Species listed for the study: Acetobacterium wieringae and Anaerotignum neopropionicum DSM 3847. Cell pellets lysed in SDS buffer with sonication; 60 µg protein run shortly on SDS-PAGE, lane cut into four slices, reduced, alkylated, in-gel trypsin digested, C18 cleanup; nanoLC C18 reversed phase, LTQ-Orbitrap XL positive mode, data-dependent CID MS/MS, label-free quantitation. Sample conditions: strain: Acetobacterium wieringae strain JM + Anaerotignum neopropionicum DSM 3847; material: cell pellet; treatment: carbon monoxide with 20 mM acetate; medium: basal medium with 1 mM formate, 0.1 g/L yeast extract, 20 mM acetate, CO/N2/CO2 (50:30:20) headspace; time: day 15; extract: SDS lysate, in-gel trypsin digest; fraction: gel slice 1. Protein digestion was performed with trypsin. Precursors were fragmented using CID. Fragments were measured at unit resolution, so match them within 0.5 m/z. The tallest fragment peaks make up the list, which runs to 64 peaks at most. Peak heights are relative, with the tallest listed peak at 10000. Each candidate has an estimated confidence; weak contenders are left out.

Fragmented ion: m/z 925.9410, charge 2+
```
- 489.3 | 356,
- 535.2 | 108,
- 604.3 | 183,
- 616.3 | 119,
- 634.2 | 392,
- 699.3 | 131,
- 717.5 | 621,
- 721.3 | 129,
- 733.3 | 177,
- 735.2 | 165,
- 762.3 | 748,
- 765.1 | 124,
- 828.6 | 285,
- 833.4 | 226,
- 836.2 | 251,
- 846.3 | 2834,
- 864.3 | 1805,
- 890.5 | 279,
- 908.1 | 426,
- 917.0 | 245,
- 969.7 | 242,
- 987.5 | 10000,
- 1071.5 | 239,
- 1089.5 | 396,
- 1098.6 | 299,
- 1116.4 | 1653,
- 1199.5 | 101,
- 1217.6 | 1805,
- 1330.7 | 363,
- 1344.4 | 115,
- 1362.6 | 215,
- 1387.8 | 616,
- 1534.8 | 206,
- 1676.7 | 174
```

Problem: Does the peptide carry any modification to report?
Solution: Yes, it bears carbamidomethylation on C3.

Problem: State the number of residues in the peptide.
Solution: The peptide is 19 residues long.

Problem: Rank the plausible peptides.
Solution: VGC[Carbamidomethyl]FGLTEPGAGTDASGVR
Probability: 99%

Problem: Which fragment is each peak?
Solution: 489.3 -> y5, 604.3 -> y6, 616.3 -> b6-H2O, 634.2 -> b6, 717.5 -> b7-H2O, 762.3 -> y8, 833.4 -> y9, 836.2 -> a8, 846.3 -> b8-H2O, 864.3 -> b8, 890.5 -> y10, 917.0 -> precursor-H2O^2+, 987.5 -> y11, 1071.5 -> b11-H2O, 1089.5 -> b11, 1098.6 -> y12-H2O, 1116.4 -> y12, 1199.5 -> y13-H2O, 1217.6 -> y13, 1330.7 -> y14, 1362.6 -> b14, 1387.8 -> y15, 1534.8 -> y16

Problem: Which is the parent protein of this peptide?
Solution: Acyl-CoA dehydrogenase (acdA_1, A0A136WBL6, Anaerotignum neopropionicum), residues 120 to 138.

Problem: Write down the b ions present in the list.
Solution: b6, b8, b11 and b14.

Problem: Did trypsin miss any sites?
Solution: Count: 0.